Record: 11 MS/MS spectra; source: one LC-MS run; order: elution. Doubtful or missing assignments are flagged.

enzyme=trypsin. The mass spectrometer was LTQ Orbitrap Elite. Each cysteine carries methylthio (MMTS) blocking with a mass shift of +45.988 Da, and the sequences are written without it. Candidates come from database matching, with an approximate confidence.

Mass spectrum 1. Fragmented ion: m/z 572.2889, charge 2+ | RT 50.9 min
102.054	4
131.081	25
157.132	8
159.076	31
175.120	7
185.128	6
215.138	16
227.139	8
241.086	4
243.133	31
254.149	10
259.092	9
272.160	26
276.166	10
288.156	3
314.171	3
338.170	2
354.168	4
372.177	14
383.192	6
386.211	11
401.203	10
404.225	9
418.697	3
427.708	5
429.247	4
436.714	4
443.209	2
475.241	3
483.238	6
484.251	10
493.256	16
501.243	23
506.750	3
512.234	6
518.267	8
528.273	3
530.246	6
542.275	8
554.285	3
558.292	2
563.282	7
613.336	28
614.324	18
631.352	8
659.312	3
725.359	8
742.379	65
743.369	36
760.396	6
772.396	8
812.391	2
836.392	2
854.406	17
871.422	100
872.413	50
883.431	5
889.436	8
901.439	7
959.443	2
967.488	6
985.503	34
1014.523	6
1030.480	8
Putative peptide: SALEELN(-nh3)QTR (confidence 0.35)
Peaks accounted for: 872.413 y7, 743.369 y6, 985.503 y8, 159.076 b2, 243.133 internal LE, 272.160 b3, 131.081 a2, 501.243 y4, 614.324 y5, 854.406 y7-H2O, 493.256 y8²⁺, 215.138 internal LE-CO, 372.177 internal LEE, 386.211 y3-H2O, 276.166 y2, 484.251 y8-H2O²⁺, 254.149 b3-H2O, 401.203 b4, 404.225 y3, 259.092 internal EE, 157.132 internal AL-CO, 725.359 y6-H2O, 175.120 y1, 563.282 precursor-H2O²⁺, 383.192 b4-H2O, 185.128 internal AL, 530.246 b5, 483.238 y4-H2O, 967.488 y8-H2O, 512.234 b5-H2O, 427.708 y7-H2O²⁺, 436.714 y7²⁺, 102.054 immonium E, 354.168 internal LEE-H2O, 314.171 internal ALE

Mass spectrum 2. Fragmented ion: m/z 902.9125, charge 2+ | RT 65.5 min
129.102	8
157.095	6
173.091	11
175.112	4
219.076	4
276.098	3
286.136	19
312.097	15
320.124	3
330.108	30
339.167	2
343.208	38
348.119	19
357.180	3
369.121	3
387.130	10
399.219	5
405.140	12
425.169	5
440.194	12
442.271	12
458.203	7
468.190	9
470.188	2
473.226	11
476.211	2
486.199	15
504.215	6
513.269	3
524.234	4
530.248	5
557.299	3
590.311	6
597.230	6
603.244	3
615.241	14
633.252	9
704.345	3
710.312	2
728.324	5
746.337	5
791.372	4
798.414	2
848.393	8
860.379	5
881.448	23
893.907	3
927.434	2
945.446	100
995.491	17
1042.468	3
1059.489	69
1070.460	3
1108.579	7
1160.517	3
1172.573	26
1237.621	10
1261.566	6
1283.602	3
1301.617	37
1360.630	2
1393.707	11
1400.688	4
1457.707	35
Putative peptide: EW(diox)GVEINPGSM(ox)DVPAR (confidence 0.90)
Modifications: dioxidation on W2 and oxidation on M11
Molecular formula: C76H117N21O28S
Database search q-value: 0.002
Stretches of unproven order: E1-W2, D12-V13, P14-R16
Peaks accounted for: 945.446 y9, 1059.489 y10, 343.208 y3, 1301.617 y12, 1457.707 y14, 330.108 b2-H2O, 1172.573 y11, 881.448 y9-CH4SO, 348.119 b2, 995.491 y10-CH4SO, 486.199 b4-H2O, 615.241 b5-H2O, 405.140 b3, 1393.707 y14-CH4SO, 473.226 y9²⁺, 387.130 b3-H2O, 1237.621 y12-CH4SO, 633.252 b5, 848.393 y8, 1108.579 y11-CH4SO, 746.337 b6, 530.248 y10²⁺, 728.324 b6-H2O, 860.379 b7, 1400.688 y13, 791.372 y7, 893.907 precursor-H2O²⁺, 603.244 internal PGSM(ox)DV, 320.124 a2, 557.299 y5, 1042.468 y10-NH3, 276.098 internal W(diox)G, 1283.602 y12-H2O, 704.345 y6, 927.434 y9-H2O

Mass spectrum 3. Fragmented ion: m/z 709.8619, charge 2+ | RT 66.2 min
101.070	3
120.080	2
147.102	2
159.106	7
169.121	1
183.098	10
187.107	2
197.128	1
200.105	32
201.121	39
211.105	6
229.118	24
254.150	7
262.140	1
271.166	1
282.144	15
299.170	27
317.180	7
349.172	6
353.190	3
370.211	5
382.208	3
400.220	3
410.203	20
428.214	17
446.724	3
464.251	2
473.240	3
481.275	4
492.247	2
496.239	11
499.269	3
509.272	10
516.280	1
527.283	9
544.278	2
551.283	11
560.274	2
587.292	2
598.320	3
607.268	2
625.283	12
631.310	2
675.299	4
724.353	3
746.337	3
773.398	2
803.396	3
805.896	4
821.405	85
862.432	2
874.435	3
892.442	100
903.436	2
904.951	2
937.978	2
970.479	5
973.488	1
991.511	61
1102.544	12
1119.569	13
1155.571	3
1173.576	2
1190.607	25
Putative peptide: unassigned

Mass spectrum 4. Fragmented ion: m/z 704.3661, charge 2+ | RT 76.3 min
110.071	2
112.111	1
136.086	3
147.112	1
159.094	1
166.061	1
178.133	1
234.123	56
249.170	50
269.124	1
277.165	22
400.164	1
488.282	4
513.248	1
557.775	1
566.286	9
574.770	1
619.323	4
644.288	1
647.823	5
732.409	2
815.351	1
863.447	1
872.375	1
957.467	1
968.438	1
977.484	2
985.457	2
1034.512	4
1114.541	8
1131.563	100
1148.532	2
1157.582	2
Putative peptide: (+26)-IHPGNMLMGNGLK (confidence 0.55)
Peaks accounted for: 1131.563 y11, 249.170 a2, 277.165 b2, 566.286 y11²⁺, 1114.541 y11-NH3, 488.282 y5, 1034.512 y10, 619.323 y6, 732.409 y7, 110.071 immonium H, 1148.532 b11, 863.447 y8, 513.248 internal PGNML, 147.112 y1, 644.288 internal PGNMLM, 400.164 internal PGNM, 112.111 a1, 557.775 y11-NH3²⁺, 269.124 internal PGN, 574.770 b11²⁺

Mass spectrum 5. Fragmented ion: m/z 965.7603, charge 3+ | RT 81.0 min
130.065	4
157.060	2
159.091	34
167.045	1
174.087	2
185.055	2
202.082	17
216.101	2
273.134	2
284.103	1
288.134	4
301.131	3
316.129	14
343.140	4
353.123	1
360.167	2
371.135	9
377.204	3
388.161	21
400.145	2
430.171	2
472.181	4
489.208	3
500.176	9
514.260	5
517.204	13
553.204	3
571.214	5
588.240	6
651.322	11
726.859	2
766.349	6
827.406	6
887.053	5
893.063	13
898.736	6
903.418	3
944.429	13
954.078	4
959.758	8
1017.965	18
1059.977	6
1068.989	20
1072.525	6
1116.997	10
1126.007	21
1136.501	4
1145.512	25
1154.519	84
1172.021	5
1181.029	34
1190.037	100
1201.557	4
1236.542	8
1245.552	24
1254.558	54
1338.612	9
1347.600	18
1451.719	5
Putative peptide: SNWEAGN(deam)TFTCSVLHEGLHNHHTEK (confidence 0.85)
Modifications: deamidation on N7
Molecular formula: C123H179N37O41S2
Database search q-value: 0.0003
Stretches of unproven order: S1-N2, N7-T8, T10-V13, G17-N20, T23-K25
Peaks accounted for: 1190.037 y21²⁺, 1154.519 y20²⁺, 1254.558 y22²⁺, 159.091 immonium W, 1181.029 y21-H2O²⁺, 1145.512 y20-H2O²⁺, 1245.552 y22-H2O²⁺, 1126.007 y19²⁺, 388.161 b3, 1347.600 y23²⁺, 1017.965 y17²⁺, 202.082 b2, 316.129 internal WE, 944.429 y16²⁺, 517.204 b4, 651.322 y5, 1116.997 y19-H2O²⁺, 500.176 b4-NH3, 371.135 b3-NH3, 1338.612 y11, 959.758 precursor-H2O³⁺, 898.736 y23³⁺, 1059.977 y18-NH3²⁺, 1072.525 y9, 588.240 b5, 514.260 y4, 1451.719 y12, 571.214 b5-NH3, 288.134 internal WE-CO, 1201.557 y10, 489.208 a4, 377.204 y3, 301.131 internal NW, 360.167 a3, 185.055 b2-NH3, 430.171 internal NWE, 174.087 a2, 273.134 internal NW-CO

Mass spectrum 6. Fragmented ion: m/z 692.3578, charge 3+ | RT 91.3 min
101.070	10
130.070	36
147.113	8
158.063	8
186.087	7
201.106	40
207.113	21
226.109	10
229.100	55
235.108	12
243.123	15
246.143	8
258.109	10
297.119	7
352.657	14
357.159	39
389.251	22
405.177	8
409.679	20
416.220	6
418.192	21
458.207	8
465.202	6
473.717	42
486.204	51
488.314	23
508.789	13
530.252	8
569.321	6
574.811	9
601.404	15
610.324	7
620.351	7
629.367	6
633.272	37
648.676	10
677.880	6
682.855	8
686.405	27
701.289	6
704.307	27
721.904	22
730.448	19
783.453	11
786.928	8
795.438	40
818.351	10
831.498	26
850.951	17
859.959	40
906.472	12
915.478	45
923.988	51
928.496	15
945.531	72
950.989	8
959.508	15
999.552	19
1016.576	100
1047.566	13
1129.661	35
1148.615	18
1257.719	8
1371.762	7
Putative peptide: (+26)-MAQEFANQLANTEIVNKK (confidence 0.85)
Modifications: an acetaldehyde adduct on the N-terminus
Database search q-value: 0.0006
Stretches of unproven order: N16-K17
Peaks accounted for: 1016.576 y9, 945.531 y8, 229.100 b2, 923.988 y16²⁺, 486.204 b4, 915.478 y16-NH3²⁺, 795.438 y14²⁺, 859.959 y15²⁺, 201.106 a2, 357.159 b3, 633.272 b5, 130.070 a1, 1129.661 y10, 704.307 b6, 831.498 y7, 488.314 y4, 389.251 y3, 721.904 y13²⁺, 999.552 y9-NH3, 730.448 y6, 850.951 y15-H2O²⁺, 959.508 y17²⁺, 601.404 y5, 508.789 y9²⁺, 258.109 internal QE, 101.070 immonium Q, 818.351 b7, 786.928 y14-NH3²⁺, 458.207 a4, 147.113 y1, 1257.719 y11, 405.177 internal QEF, 158.063 b1, 950.989 y17-NH3²⁺, 620.351 y11-H2O²⁺, 1371.762 y12, 186.087 internal AN, 629.367 y11²⁺

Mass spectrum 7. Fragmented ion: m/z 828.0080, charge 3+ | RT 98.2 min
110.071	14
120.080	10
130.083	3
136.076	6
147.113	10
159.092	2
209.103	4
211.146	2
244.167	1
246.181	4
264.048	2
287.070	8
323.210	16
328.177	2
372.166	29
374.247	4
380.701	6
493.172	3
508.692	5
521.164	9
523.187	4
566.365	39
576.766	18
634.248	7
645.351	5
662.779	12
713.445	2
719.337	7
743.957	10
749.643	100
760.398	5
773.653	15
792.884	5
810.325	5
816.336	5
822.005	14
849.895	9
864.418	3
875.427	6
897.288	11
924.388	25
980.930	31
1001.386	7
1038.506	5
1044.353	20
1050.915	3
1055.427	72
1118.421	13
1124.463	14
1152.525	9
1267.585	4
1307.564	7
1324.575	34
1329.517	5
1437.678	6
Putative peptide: YAHCLCNFIGDNYDDRDQVK picked at isotope +1 (confidence 0.99)
Modifications: only the fixed ones
Molecular formula: C104H153N29O34S4
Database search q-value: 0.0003
Stretches of unproven order: Y1-A2, G10-D11, N12-Y13, D15-Q18
Peaks accounted for: 749.643 y18³⁺, 1055.427 y17²⁺, 1324.575 y11, 980.930 y16²⁺, 372.166 b3, 924.388 y15²⁺, 1044.353 b8, 576.766 y9²⁺, 822.005 precursor-NH3³⁺, 110.071 immonium H, 1118.421 b18²⁺, 897.288 b7, 147.113 y1, 120.080 immonium F, 521.164 b4, 1152.525 y9, 849.895 y14²⁺, 634.248 b5, 719.337 y12²⁺, 1307.564 y11-NH3, 136.076 immonium Y, 380.701 y6²⁺, 1437.678 y12, 875.427 y7, 760.398 y6, 209.103 internal AH, 246.181 y2, 493.172 a4, 264.048 internal CN

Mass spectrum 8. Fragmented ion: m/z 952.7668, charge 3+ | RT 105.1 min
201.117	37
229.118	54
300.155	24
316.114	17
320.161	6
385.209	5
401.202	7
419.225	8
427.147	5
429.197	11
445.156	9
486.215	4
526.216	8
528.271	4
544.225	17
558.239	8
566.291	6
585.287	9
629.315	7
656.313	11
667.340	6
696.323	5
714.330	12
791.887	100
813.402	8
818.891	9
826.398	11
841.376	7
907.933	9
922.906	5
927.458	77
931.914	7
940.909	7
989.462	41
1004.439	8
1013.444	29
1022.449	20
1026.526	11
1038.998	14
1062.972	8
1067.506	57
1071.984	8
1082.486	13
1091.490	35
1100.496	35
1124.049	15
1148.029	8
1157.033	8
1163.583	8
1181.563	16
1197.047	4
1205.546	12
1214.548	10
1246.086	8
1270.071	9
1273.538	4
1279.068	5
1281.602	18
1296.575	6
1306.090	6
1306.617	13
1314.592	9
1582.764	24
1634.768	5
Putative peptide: no confident match

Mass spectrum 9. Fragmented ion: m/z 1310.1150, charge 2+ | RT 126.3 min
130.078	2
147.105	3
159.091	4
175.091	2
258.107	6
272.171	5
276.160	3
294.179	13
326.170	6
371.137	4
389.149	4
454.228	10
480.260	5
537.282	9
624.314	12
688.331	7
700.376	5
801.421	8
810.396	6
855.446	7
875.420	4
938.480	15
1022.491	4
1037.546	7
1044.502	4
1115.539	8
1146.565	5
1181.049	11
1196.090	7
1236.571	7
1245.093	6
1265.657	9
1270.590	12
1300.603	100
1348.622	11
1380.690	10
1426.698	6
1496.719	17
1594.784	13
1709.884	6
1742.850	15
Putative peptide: EQMFEEDVALRPEYAWSGWFK picked at isotope +1 (confidence 0.80); else EQMFQ(deam)EDVALRPEYAWSGWFK picked at isotope +1 (confidence 0.10)
Peaks accounted for for the first candidate: 1300.603 precursor-H2O²⁺, 294.179 y2, 1270.590 y10, 624.314 y5, 1181.049 y19²⁺, 1348.622 b11, 537.282 y4, 1115.539 y18²⁺, 855.446 y14²⁺, 1236.571 b20²⁺, 1245.093 y20²⁺, 1709.884 y14, 810.396 y6, 1426.698 y11, 258.107 b2, 480.260 y3, 159.091 immonium W, 389.149 b3, 1044.502 y8, 371.137 b3-H2O

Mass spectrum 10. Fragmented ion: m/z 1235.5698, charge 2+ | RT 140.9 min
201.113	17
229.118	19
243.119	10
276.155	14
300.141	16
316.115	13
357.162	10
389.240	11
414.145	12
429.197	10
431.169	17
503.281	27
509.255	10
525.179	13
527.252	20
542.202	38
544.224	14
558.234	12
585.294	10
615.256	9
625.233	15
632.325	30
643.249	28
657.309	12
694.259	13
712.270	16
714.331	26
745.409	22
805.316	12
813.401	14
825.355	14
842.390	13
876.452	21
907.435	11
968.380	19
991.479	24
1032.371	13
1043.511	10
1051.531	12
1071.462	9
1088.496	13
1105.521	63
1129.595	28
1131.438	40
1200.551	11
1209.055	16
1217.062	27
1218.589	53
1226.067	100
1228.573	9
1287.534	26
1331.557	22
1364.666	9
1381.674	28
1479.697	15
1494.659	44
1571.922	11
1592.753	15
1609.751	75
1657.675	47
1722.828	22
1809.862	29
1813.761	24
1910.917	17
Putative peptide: QGMNQTSINNYINDMLENIEK picked at isotope +1 (confidence 0.95)
Modifications: none
Molecular formula: C102H165N29O38S2
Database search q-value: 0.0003
Stretches of unproven order: Q1-N4, E20-K21
Peaks accounted for: 1226.067 precursor-H2O²⁺, 1609.751 y13, 1105.521 y9, 1218.589 y10, 542.202 b5-NH3, 632.325 y5, 1809.862 y15, 643.249 b6-NH3, 1381.674 y11, 503.281 y4, 991.479 y8, 745.409 y6, 1722.828 y14, 876.452 y7, 1910.917 y16, 431.169 b4, 276.155 y2, 842.390 b8-H2O, 414.145 b4-NH3, 389.240 y3, 1071.462 b10-NH3

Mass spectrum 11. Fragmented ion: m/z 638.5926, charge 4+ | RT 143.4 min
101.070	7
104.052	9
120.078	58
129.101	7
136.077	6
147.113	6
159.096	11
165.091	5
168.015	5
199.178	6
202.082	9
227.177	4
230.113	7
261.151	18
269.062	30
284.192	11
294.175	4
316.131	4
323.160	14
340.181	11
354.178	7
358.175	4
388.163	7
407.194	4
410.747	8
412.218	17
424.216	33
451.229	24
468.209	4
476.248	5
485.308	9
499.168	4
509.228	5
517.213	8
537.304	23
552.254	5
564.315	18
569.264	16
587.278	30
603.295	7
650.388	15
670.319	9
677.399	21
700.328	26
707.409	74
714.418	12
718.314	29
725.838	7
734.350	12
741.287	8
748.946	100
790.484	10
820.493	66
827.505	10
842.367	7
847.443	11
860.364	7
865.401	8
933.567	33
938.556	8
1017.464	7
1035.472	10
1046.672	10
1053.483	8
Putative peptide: QTQTQMFSTPPQQLILGIIYNK picked at isotope +2 (confidence 0.99)
Modifications: none
Molecular formula: C115H185N29O34S
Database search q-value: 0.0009
Stretches of unproven order: Q1-T2, T4-Q5, S8-T9, P10-Q13
Peaks accounted for: 748.946 y13²⁺, 707.409 y6, 820.493 y7, 120.078 immonium F, 424.216 y3, 933.567 y8, 587.278 b5, 718.314 b6, 451.229 internal PPQQ, 537.304 y4, 677.399 internal PPQQLI, 261.151 y2, 564.315 internal PPQQL, 569.264 b5-H2O, 650.388 y5, 1046.672 y9, 1035.472 b9-H2O, 104.052 immonium M, 1053.483 b9, 410.747 y7²⁺, 865.401 b7, 101.070 a1, 129.101 y1-H2O, 354.178 internal PQQ, 230.113 b2, 136.077 immonium Y, 147.113 y1, 227.177 internal LI, 358.175 b3, 407.194 y3-NH3